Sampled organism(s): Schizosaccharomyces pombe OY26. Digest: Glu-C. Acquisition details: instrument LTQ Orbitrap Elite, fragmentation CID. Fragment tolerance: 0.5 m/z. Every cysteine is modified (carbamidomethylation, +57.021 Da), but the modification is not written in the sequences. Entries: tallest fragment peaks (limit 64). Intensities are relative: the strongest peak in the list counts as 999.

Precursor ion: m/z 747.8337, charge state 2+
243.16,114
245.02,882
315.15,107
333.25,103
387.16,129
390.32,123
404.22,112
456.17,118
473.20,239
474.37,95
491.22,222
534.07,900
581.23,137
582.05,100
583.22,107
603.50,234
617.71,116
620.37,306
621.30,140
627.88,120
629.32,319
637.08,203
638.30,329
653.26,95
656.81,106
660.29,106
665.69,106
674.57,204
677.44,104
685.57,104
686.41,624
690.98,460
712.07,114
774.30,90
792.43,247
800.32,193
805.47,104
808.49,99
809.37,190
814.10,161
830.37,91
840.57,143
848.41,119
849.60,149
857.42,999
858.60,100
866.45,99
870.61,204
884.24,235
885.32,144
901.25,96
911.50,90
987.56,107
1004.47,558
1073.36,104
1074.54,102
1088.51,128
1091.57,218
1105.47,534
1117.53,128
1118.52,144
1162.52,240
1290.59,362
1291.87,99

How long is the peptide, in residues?
Peptide length = 15 residues.

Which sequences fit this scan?
NGAFTFGNGPQAQGE [99%]

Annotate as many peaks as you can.
857.42 (y9), 686.41 (y7), 1004.47 (y10), 1105.47 (y11), 1290.59 (b13), 638.30 (b6), 629.32 (y6), 620.37 (b6-18), 792.43 (b8-17), 1162.52 (b12), 473.20 (b5-18), 491.22 (b5), 1091.57 (b11), 800.32 (y8), 809.37 (b8), 387.16 (y4-17), 1088.51 (y11-17), 390.32 (b4), 848.41 (b9-18), 243.16 (b3), 404.22 (y4), 315.15 (y3-18), 333.25 (y3), 858.60 (y9 13C), 866.45 (b9), 474.37 (b5-18 13C)

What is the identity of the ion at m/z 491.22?
You are looking at b5 at m/z 491.22, which corresponds to the first 5 residues (NGAFT), charge 1+.